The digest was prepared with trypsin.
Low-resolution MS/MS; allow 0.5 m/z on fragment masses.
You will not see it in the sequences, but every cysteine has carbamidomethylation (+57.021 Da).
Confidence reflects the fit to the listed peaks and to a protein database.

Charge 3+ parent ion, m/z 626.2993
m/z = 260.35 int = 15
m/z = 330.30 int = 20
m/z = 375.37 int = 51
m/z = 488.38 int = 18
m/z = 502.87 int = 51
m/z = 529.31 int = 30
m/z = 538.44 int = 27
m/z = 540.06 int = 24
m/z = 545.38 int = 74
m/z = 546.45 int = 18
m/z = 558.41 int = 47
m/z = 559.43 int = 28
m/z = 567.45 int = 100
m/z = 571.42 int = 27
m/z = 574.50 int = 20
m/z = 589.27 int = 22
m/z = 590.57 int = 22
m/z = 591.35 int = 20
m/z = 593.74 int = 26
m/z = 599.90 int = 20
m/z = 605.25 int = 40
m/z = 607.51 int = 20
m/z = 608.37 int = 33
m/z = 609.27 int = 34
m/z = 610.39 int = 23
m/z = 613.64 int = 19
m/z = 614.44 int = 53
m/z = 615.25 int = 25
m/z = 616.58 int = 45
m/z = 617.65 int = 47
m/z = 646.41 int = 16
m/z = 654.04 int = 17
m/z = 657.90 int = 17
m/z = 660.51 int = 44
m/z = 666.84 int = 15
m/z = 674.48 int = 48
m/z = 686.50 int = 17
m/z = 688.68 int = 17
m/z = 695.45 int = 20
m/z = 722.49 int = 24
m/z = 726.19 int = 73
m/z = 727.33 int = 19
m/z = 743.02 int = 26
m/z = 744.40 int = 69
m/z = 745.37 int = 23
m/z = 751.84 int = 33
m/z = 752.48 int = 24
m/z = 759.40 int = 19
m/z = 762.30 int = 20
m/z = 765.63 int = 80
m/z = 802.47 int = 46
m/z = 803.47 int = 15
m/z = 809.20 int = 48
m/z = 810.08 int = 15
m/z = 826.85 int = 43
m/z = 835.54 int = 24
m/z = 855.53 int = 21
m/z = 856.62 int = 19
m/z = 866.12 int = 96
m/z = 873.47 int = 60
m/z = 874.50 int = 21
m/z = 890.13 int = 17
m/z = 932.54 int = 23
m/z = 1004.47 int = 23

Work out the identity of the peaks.
y2	260.35
y3	375.37
y4	488.38
y9^2 or b8^2	502.87
b9-18^2	529.31
b9^2	538.44
y5	545.38
y5+i	546.45
b5	558.41
y10^2	567.45
b11-18^2	657.90
y11^2	660.51
b11^2	666.84
y6	674.48
b12-18^2	686.50
b12^2	695.45
b13-18^2	743.02
b6	744.40
b6+i	745.37
b13^2	751.84
y13^2	765.63
y7	802.47
y7+i	803.47
y14^2	809.20
y8-18 or b7-18	855.53
b15^2	866.12
b7 or y8	873.47
b8	1004.47

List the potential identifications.
1) EMSPLWEMAQEGIDIK: very strong, 99%